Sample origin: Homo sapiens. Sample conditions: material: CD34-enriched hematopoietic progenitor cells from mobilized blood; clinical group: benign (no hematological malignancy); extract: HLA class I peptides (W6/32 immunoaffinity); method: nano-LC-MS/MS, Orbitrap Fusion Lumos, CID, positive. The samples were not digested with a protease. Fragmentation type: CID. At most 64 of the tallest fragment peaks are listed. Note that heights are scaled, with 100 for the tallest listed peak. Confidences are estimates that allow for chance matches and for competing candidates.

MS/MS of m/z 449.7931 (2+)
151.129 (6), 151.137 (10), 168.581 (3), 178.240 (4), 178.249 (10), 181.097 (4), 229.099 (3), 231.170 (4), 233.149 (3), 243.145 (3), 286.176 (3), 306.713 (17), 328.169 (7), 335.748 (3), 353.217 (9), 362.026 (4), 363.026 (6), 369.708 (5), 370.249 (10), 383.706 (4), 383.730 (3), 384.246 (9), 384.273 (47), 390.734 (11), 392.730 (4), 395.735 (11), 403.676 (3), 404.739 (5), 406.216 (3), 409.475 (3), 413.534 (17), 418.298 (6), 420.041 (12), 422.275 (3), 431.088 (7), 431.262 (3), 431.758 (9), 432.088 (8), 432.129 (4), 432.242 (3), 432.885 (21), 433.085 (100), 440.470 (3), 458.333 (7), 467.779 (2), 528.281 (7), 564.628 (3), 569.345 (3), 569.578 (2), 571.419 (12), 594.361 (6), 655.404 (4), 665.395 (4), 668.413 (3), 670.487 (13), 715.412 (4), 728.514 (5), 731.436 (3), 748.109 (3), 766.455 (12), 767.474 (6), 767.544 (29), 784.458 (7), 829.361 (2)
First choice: MPVLKVVL, 0.99
Modifications: none
Elemental formula: C43H79N9O9S
Error: -0.6 ppm
Bonds covered: 7 of 7
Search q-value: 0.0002
Protein: Protein transport protein Sec31A (SEC31A, O94979)
Organism: Homo sapiens
Precursor neutral mass: 897.572 Da
Identified fragments:
- 231.170: y2
- 458.333: y4
- 571.419: y5
- 670.487: y6
- 335.748: y6^2+
- 767.544: y7
- 384.273: y7^2+
- 229.099: b2
- 328.169: b3
- 569.345: b5
- 668.413: b6
- 767.474: b7
- 384.246: b7^2+